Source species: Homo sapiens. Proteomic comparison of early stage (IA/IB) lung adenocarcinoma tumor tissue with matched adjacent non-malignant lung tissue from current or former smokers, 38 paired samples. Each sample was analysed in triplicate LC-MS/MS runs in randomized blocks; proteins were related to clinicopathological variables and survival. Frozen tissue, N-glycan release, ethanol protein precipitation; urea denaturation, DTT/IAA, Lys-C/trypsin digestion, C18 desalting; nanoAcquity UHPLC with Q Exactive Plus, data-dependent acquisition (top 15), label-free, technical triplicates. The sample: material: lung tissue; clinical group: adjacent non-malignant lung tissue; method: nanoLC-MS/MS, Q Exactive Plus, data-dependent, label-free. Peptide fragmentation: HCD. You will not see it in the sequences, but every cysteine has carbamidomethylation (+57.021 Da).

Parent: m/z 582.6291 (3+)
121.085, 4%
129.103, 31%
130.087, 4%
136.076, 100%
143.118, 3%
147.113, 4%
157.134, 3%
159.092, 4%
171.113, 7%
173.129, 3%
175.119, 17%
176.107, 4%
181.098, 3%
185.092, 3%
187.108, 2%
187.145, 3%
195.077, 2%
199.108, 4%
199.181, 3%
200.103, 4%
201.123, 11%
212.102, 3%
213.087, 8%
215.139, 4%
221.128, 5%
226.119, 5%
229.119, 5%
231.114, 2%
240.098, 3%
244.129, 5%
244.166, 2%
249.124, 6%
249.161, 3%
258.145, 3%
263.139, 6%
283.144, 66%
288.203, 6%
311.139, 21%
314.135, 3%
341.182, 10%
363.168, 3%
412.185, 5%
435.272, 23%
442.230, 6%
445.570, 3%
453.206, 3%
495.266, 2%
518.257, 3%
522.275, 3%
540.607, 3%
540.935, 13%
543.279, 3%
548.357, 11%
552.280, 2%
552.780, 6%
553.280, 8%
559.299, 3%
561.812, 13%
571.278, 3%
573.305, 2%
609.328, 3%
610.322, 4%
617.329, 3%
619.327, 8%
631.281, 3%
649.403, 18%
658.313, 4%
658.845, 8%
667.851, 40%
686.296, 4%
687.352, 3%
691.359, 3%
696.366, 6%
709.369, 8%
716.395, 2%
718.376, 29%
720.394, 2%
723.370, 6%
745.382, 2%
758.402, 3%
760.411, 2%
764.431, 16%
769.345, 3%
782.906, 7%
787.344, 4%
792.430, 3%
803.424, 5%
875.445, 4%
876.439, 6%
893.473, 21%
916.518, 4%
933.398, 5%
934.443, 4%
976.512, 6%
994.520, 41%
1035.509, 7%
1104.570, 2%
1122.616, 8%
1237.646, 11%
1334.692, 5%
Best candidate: YFTPN(+0.98)KTEDTIFLR, probability 0.99
Mods: deamidation on N5
Monoisotopic mass: 1744.8672 Da
Error: -1.0 ppm
Matched intensity: 69%
Cleavages seen: 12 of 13
Observed mass: 1744.865 Da
Residues the ladder does not order: Y1-F2
Assignments: 136.076 [immonium Y] | 283.144 [a2+] | 994.520 [y8+] | 667.851 [y11++] | 718.376 [y12++] | 435.272 [y3+] | 893.473 [y7+] | 311.139 [b2+] | 649.403 [y5+] | 175.119 [y1+] | 764.431 [y6+] | 561.812 [y9++] | 1237.646 [y10+] | 548.357 [y4+] | 341.182 [internal PN(+0.98)K] | 1122.616 [y9+] | 709.369 [y12-H2O++] | 213.087 [internal PN(+0.98)] | 658.845 [y11-H2O++] | 619.327 [y10++] | 171.113 [internal TP-CO] | 782.906 [y13-H2O++] | 249.124 [internal FT] | 442.230 [internal TPN(+0.98)K] | 288.203 [y2+] | 976.512 [y8-H2O+] | 876.439 [y7-NH3+] | 221.128 [internal FT-CO] | 244.129 [internal N(+0.98)K] | 1334.692 [y11+] | 412.185 [b3+] | 199.108 [internal TP] | 686.296 [internal PN(+0.98)KTED] | 215.139 [internal TI] | 610.322 [y10-H2O++] | 445.570 [y11+++] | 314.135 [internal TPN(+0.98)] | 181.098 [internal TP-H2O] | 185.092 [internal PN(+0.98)-CO] | 187.145 [internal TI-CO] | 231.114 [internal FT-H2O]